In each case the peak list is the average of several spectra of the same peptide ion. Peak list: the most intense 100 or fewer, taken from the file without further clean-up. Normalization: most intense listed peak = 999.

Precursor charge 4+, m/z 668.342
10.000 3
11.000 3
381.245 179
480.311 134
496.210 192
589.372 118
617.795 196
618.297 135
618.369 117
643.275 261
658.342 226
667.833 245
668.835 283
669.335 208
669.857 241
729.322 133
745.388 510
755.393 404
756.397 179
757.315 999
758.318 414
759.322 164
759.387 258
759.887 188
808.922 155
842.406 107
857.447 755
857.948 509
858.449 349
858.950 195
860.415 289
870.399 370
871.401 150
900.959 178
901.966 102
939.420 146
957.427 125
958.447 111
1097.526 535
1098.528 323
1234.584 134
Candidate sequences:
1. ATDHAFNISPVALVHPNMPPTSTPR (confidence 90%)
Monoisotopic mass: 2669.3384 Da | Cleavages seen: 11 of 24 | Order not shown by the fragments: A1-A5, A12-V14, P16-M18, P20-R25
Peak annotations: 381.245 -> internal-PVAL | 480.311 -> internal-PVALV | 496.210 -> b5 | 617.795 -> y11++ | 618.297 -> y11++ isotope | 643.275 -> b6 | 658.342 -> y6 | 729.322 -> a7 | 755.393 -> y7 | 756.397 -> y7 isotope | 757.315 -> b7 | 758.318 -> b7 isotope | 759.322 -> b7 2nd isotope | 759.387 -> y14++ | 759.887 -> y14++ isotope | 808.922 -> y15++ | 842.406 -> a8 | 857.447 -> y16++ | 857.948 -> y16++ isotope | 858.449 -> y16++ 2nd isotope | 858.950 -> y16++ 3rd isotope | 870.399 -> b8 | 871.401 -> b8 isotope | 900.959 -> y17++ | 939.420 -> b9-H2O | 957.427 -> b9 | 958.447 -> b9 isotope | 1097.526 -> y10 | 1098.528 -> y10 isotope | 1234.584 -> y11

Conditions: Sample origin: Zea mays. How were the ions fragmented? By CID.